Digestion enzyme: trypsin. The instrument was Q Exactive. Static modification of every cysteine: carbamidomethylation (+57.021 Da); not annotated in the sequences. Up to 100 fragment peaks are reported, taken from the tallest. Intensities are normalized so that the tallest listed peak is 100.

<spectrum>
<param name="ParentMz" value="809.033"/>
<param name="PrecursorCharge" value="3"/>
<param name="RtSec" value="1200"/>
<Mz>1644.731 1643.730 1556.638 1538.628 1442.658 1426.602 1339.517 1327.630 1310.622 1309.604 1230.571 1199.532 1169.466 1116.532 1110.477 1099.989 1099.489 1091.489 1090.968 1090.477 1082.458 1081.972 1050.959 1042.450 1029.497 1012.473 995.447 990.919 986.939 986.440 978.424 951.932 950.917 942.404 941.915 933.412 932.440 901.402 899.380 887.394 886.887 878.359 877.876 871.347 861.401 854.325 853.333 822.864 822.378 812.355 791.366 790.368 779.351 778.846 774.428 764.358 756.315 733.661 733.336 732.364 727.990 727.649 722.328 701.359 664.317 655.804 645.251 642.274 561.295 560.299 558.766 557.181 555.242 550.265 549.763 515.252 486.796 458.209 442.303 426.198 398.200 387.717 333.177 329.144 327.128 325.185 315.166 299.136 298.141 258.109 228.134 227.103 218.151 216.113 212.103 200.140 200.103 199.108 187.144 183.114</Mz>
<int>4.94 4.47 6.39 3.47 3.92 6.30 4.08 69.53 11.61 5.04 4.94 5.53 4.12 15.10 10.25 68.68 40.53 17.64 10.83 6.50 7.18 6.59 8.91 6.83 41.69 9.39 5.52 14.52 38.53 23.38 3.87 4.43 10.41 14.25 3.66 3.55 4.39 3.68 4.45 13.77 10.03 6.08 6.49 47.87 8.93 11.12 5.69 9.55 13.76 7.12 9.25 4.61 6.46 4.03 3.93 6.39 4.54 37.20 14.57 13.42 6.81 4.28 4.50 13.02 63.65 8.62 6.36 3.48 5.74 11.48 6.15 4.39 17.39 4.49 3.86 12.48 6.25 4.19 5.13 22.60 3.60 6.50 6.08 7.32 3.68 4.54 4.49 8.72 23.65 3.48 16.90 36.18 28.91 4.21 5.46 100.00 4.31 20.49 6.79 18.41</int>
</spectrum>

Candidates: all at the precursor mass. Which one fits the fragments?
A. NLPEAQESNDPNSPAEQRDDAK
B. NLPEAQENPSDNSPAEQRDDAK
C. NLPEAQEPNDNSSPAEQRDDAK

(A)
b and y ions that find a matching peak: 23 for A, 19 for B and 18 for C.

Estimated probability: 0.99
Interpreted peaks: internal PE-CO (199.108), internal AQ (200.103), a(2) (200.140), internal PN (212.103), y(2) (218.151), internal PE (227.103), b(2) (228.134), internal QE (258.109), internal PEA (298.141), internal PNS (299.136), y(3)-H2O (315.166), b(3) (325.185), internal NDP (327.128), internal EAQ (329.144), y(3) (333.177), internal PEAQ (426.198), y(8)-NH3(2+) (458.209), y(9)(2+) (515.252), y(10)-H2O(2+) (549.763), y(10)-NH3(2+) (550.265), internal PEAQE (555.242), y(10)(2+) (558.766), internal PEAQES (642.274), y(12)-NH3(2+) (655.804), y(12)(2+) (664.317), y(6) (732.364), b(7)-H2O (764.358), y(14)(2+) (778.846), y(14)(2+)+i (779.351), y(15)(2+) (822.378), y(7) (861.401), y(16)-H2O(2+) (877.876), y(16)-NH3(2+) (878.359), y(16)(2+) (886.887), y(16)(2+)+i (887.394), y(8) (932.440), y(17)-H2O(2+) (941.915), y(17)-NH3(2+) (942.404), y(17)(2+) (950.917), y(18)(2+) (986.440), y(18)(2+)+i (986.939), y(9)-NH3 (1012.473), y(9) (1029.497), y(19)-NH3(2+) (1042.450), y(19)(2+) (1050.959), y(20)-H2O(2+) (1090.477), y(20)-NH3(2+) (1090.968), y(20)(2+) (1099.489), y(20)(2+)+i (1099.989), y(10) (1116.532), y(11) (1230.571), y(12)-H2O (1309.604), y(12)-NH3 (1310.622), y(12) (1327.630), y(13) (1442.658), y(15) (1643.730), y(15)+i (1644.731)